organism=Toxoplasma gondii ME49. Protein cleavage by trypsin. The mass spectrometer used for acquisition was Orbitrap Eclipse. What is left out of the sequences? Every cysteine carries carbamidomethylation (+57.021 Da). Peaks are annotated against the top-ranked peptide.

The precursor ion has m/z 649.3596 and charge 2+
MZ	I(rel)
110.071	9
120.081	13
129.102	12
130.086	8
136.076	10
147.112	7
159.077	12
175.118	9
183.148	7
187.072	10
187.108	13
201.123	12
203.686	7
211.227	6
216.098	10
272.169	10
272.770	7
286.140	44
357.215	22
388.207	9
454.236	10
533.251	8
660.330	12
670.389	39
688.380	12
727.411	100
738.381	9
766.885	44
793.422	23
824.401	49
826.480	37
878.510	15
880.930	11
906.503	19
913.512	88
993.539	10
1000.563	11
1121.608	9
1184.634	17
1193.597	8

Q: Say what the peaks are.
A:
y1	175.12
y2	272.17
y6	670.39
y7	727.41
y8	826.48
y9	913.51
y12	1184.63
b3	286.14
internal-VS	187.11
internal-LS	201.12

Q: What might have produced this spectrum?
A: IGDVSVGPTLSPR [0.99]

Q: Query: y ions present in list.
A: y1, y2, y6, y7, y8, y9 and y12.